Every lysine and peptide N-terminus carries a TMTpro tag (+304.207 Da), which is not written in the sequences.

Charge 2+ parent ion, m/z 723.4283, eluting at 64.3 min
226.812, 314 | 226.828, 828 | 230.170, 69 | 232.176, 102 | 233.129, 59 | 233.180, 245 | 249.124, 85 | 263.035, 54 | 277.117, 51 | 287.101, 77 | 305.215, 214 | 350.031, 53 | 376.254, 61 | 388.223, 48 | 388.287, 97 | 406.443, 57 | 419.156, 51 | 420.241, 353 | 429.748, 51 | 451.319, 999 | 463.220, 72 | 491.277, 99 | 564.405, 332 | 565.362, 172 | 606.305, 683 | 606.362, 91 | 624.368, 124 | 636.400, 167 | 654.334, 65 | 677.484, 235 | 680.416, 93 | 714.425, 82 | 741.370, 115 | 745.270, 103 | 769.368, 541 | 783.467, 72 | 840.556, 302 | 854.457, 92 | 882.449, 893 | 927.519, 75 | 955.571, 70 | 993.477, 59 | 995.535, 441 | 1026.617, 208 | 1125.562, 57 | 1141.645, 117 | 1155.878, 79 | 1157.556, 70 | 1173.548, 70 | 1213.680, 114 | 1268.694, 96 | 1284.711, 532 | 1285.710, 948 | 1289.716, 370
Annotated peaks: cleaved tag at 305.22, b1 at 420.24, y1 at 451.32, int(ADYL) at 463.22, b2 at 491.28, y2 at 564.41, b3 at 606.31, y3 at 677.48, prec-H2O++ at 714.43, a4 at 741.37, b4 at 769.37, y4 at 840.56, a5 at 854.46, b5 at 882.45, y5 at 955.57, b6 at 995.54, y6 at 1026.62
ID: DADYLIK, high, 99%
Molecular formula: C54[13C]14H110N10[15N]4O19 | Precursor mass error: -0.2 ppm | Intensity explained: 50% | Cleavages seen: 6 of 6 | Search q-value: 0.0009 | Residues the ladder does not order: none

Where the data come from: Proteolysis was carried out with trypsin. Instrument: Orbitrap Fusion Lumos.